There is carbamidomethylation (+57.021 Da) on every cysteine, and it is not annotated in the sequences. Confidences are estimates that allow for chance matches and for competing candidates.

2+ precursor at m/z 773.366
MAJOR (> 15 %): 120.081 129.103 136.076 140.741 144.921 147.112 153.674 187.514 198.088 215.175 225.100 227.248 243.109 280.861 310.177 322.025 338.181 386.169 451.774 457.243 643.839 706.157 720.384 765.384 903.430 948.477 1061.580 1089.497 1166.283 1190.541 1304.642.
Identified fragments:
  147.11 y1
  310.18 y2
  903.43 y7
  1190.54 y10
  243.11 b2
  457.24 b4
  1089.50 b10
  129.10 y1-H2O
  225.10 b2-H2O
  338.18 b3-H2O
  120.08 immonium F
  136.08 immonium Y
First choice: QNLTADEMSVFYK, 0.99
Modified residues: none; Precursor neutral mass: 1544.717 Da; Stretches of unproven order: Q1-N2, A5-D6, E7-V10

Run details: The study's record names Spodoptera frugiperda and Trichoplusia ni. Conditions of this sample: strain: High Five; material: cells; extract: tryptic peptides, high pH reversed-phase prefractionated; method: MaxQuant Andromeda peak list, HCD FTMS. Enzyme: trypsin. Peaks come from MaxQuant's processed lists, in which most multiply charged fragments are given as 1+.